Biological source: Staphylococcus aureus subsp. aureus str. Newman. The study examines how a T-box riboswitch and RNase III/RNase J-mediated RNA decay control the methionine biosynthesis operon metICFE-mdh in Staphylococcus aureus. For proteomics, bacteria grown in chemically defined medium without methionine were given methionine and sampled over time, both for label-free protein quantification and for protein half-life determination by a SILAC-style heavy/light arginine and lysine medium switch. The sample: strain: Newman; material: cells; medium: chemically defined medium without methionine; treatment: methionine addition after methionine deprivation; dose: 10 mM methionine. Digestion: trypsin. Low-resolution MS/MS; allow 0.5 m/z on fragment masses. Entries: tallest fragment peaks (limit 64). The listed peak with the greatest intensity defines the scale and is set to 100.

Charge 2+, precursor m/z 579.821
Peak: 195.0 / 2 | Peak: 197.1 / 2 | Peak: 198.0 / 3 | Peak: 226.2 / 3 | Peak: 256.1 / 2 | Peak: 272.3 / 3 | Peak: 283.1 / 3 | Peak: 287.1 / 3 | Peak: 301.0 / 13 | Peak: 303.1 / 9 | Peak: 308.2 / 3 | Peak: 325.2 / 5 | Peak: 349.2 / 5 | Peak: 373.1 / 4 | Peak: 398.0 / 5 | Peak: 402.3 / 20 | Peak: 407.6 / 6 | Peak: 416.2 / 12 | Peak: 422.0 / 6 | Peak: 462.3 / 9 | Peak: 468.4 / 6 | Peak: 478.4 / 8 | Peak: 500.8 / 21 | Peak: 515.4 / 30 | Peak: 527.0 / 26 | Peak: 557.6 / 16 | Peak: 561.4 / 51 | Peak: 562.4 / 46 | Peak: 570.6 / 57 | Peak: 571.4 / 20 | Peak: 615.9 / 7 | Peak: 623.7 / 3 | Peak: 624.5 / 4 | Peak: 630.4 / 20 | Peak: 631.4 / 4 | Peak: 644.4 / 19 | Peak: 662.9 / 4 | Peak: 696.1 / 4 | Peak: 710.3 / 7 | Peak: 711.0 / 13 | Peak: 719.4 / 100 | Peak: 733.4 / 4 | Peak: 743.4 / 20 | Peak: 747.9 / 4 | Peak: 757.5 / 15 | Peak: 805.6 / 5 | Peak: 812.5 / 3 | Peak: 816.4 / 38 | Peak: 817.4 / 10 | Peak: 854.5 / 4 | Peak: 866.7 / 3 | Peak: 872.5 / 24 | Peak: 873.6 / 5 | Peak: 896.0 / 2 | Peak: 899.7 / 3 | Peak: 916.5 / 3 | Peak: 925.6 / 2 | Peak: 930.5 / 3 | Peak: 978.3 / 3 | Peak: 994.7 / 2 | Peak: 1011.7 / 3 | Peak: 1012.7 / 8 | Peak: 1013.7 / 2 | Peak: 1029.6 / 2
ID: TGKEIDIPASK
How sure: high, 99%
Also possible: none found
Monoisotopic mass: 1157.6292 Da; Bond coverage: 8 of 10; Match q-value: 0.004; Protein: DNA-binding protein HU (hup, Q99U17); Protein's organism: Staphylococcus aureus; Neutral mass: 1157.627 Da; Termini: one end was not made by the enzyme
Peak labels: precursor-H2O++ = 570.6 | y5 = 515.4 | y8 = 872.5 | y9++ = 500.8 | y6 = 630.4 | y7 = 743.4 | y4 = 402.3 | b6 = 644.4 | b7 = 757.5 | b4 = 416.2 | b10 = 1012.7 | y8 iso1 = 873.6 | y6 iso1 = 631.4 | b10-H2O = 994.7 | b10 iso1 = 1013.7 | b9 = 925.6